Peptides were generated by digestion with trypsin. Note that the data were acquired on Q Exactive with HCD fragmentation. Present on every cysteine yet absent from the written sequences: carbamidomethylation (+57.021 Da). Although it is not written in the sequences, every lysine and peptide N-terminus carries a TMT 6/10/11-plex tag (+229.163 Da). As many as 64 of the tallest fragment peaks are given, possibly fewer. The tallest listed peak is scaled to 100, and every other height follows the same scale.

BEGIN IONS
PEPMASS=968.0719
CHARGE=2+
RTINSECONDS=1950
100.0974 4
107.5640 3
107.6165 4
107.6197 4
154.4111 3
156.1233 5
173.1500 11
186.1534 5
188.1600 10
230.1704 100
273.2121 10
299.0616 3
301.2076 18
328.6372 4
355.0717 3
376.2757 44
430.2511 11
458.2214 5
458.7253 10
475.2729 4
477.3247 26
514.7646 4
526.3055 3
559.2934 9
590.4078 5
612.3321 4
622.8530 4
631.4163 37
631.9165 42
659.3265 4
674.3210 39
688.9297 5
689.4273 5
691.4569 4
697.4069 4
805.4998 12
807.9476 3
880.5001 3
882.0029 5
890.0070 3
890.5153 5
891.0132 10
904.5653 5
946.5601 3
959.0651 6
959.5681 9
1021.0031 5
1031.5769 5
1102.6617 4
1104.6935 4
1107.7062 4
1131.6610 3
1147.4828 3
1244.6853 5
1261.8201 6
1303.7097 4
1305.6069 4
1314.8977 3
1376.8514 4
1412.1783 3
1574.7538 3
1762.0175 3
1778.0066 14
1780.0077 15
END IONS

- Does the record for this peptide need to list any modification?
  No, none to report.

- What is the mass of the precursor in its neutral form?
  1934.129 Da, obtained as 2 × (m/z − 1.00728).

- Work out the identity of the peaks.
  230.1704 = cleaved tag | 273.2121 = a1 | 301.2076 = b1 | 376.2757 = y1 | 430.2511 = b2 | 477.3247 = y2 | 559.2934 = b3 | 590.4078 = y3 | 622.8530 = b7^2+ | 631.4163 = y7^2+ | 631.9165 = y7^2+ isotope | 674.3210 = b4 | 688.9297 = y8^2+ | 689.4273 = y8^2+ isotope | 691.4569 = y4 | 805.4998 = y5 | 904.5653 = y6 | 959.0651 = precursor-H2O^2+ | 959.5681 = precursor-NH3^2+ | 1031.5769 = b5 | 1244.6853 = b7 | 1261.8201 = y7 | 1376.8514 = y8

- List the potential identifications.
  AEEDKVNTLTK (firm, 99%)

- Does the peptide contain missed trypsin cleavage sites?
  Uncut after K5; total 1.